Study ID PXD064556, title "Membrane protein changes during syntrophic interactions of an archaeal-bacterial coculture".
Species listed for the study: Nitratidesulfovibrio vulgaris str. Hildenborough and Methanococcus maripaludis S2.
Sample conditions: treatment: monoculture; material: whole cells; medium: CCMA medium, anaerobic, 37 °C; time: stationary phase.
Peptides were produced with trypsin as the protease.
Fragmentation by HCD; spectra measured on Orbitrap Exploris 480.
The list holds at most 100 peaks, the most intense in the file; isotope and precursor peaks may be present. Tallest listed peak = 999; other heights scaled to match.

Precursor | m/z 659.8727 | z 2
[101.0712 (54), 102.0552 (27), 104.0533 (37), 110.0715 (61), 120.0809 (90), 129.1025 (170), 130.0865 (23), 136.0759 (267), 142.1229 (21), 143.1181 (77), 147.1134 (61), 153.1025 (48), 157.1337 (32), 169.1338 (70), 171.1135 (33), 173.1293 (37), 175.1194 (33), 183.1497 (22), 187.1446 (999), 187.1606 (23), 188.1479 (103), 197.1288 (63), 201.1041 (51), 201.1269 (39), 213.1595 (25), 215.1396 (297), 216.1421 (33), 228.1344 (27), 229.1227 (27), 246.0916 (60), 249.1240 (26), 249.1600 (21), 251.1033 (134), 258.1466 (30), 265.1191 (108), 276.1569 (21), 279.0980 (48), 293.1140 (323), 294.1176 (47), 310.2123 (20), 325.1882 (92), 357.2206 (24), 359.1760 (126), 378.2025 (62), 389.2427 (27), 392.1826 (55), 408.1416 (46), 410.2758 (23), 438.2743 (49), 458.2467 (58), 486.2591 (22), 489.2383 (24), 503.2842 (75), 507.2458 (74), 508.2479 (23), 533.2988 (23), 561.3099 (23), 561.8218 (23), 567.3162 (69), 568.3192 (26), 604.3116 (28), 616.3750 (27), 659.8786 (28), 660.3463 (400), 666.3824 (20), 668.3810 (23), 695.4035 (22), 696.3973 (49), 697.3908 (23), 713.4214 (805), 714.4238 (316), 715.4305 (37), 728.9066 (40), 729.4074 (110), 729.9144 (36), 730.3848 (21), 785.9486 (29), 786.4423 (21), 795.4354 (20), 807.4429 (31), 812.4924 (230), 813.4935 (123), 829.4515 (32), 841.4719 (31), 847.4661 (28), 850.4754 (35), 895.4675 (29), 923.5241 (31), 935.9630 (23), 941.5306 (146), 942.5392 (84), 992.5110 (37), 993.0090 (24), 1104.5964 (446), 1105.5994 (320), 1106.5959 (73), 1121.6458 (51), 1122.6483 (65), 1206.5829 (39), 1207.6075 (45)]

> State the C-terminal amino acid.
That is lysine (K).

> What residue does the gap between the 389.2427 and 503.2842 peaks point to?
A gap of 114.0415 fits asparagine (N), residue mass 114.0429.

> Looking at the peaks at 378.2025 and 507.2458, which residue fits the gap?
With a residue mass of 129.0426, glutamate (E) matches the gap of 129.0433.

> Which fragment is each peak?
y1 +K (147.1134), y2 +E (276.1569), y3 +L (389.2427), y4 +N (503.2842), y5 +L (616.3750), y6 +P (713.4214), y7 +V (812.4924), y8 +E (941.5306), y9 +Y (1104.5964), b2 +TI (215.1396), b3 +Y (378.2025), b4 +E (507.2458), y1-H2O (129.1025), y1-NH3 (130.0865), y2-H2O (258.1466), y4-NH3 (486.2591), y6-H2O (695.4035), y6-NH3 (696.3973), y8-H2O (923.5241), b2-H2O (197.1288), b4-H2O (489.2383), a2 (187.1446), int. LN (228.1344), int. YE-CO (265.1191), int. YE (293.1140), int. VPL (310.2123), int. PLN (325.1882), int. YEV (392.1826), int. PLNL (438.2743), int. PLNLE (567.3162), immonium E (102.0552), immonium Y (136.0759), a2 M+1 (188.1479), b2 M+1 (216.1421), int. YE M+1 (294.1176), b4 M+1 (508.2479), int. PLNLE M+1 (568.3192), y6 M+1 (714.4238), y6 M+2 (715.4305), y7 M+1 (813.4935), y8 M+1 (942.5392), y9 M+1 (1105.5994), y9 M+2 (1106.5959)

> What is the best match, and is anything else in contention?
1. TIYEVPLNLEK | 99%

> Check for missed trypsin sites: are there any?
Count: 0.

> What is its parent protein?
CTP synthase (pyrG, Q6LYU4, Methanococcus maripaludis), residues 241 to 251.

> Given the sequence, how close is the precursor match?
The calculated m/z comes out at 659.8663, for an error of +9.7 ppm.

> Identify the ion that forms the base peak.
The signal at m/z 187.1446 is annotated a2: the first 2 residues (TI), charge 1+, minus CO.